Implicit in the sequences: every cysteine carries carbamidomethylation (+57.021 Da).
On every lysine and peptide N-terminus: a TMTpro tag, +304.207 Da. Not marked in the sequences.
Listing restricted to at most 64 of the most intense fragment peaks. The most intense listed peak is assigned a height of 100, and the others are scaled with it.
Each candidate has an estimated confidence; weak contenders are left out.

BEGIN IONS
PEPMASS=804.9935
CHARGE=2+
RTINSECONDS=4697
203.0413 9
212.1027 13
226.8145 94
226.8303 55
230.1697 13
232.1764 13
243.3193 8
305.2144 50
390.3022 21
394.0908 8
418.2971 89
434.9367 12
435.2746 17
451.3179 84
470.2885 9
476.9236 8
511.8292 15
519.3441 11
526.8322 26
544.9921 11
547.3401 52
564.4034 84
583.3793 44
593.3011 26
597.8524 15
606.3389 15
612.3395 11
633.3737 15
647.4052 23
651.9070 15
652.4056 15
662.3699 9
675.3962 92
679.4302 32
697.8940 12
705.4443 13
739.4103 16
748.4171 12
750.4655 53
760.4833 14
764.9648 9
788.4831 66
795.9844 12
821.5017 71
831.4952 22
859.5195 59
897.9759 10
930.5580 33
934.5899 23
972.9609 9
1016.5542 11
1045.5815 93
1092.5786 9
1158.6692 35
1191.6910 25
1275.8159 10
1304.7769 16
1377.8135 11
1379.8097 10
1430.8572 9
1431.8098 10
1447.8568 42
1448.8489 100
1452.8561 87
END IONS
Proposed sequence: LEQIAADIK (99%)
Modifications: only the fixed ones
Calculated mass: 1607.9744 Da
Precursor error: -1.2 ppm
Intensity explained: 53%
Cleavages seen: 8 of 8
Residues whose order the peaks leave open: none
Explained peaks: 305.2144 (whole tag); 390.3022 (a1); 418.2971 (b1); 451.3179 (y1); 519.3441 (a2); 547.3401 (b2); 564.4034 (y2); 647.4052 (a3); 675.3962 (b3); 679.4302 (y3); 750.4655 (y4); 760.4833 (a4); 788.4831 (b4); 795.9844 (prec-H2O++); 821.5017 (y5); 859.5195 (b5); 930.5580 (b6); 934.5899 (y6); 1045.5815 (b7); 1158.6692 (b8); 1191.6910 (y8)

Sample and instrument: Digest: trypsin. Recorded on Orbitrap Fusion Lumos.